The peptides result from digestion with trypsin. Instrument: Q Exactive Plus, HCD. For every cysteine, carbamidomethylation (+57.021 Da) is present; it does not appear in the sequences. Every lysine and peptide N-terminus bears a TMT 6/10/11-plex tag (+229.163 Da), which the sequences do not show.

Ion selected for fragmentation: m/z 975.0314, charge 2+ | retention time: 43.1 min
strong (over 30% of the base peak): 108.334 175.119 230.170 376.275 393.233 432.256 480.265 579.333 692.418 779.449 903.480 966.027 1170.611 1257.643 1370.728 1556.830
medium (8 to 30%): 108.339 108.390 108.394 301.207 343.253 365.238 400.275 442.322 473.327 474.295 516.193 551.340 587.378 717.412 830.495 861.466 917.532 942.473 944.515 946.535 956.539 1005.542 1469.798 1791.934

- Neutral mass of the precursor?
  Multiplying (m/z − 1.00728) by 2 gives a neutral mass of 1948.048 Da.

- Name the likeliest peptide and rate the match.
  YSVISPEGAAAIESGIR
Confidence: firm

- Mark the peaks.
  175.119: y1; 230.170: whole tag; 365.238: a1; 393.233: b1; 432.256: y4; 480.265: b2; 551.340: a3; 579.333: b3; 692.418: b4; 779.449: b5; 944.515: y10; 966.027: p-H2O^2; 1005.542: b7; 1170.611: y12; 1257.643: y13; 1370.728: y14; 1469.798: y15; 1556.830: y16

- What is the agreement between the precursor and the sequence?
  The mass error is +0.7 ppm, as the calculated m/z is 975.0307.